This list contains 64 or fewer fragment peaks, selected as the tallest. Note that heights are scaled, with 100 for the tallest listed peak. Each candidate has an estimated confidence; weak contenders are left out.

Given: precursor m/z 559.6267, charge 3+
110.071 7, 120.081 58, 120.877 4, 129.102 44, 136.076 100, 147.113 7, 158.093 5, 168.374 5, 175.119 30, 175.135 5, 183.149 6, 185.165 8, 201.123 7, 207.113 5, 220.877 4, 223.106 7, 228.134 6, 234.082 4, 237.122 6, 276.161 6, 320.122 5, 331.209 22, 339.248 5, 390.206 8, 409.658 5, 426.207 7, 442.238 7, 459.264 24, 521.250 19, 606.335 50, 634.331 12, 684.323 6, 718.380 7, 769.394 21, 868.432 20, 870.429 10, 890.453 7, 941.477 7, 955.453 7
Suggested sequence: KYTEITATYFQGVR
Est. probability: 0.90
Alternative assignments: none
Modifications: none | Monoisotopic mass: 1675.8570 Da | Precursor mass error: +0.8 ppm | Share of listed intensity explained: 59% | Cleavages seen: 6 of 13 | Source protein: Glycogen debranching enzyme (AGL, P35573) | Protein's organism: Homo sapiens | Observed mass: 1675.858 Da | Order not shown by the fragments: K1-T6, A7-T8, G12-V13
Annotation:
immonium F: 120.08
immonium Y: 136.08
y1-NH3: 158.09
y1: 175.12
y3: 331.21
y4-NH3: 442.24
y4: 459.26
y5: 606.34
b6-H2O: 718.38
y6: 769.39
b8-H2O: 890.45
y8: 941.48
Probable co-eluting peptide: YSSFLMGASR (2+), giving y4 390.21, y5 521.25, y6 634.33, y8 868.43

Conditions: The sample was obtained from Homo sapiens. Recorded for this sample: run type: fraction series; material: kidney cortex biopsy, pooled; fraction: gel slice 06. The digesting enzyme was trypsin. MS used: Q Exactive HF.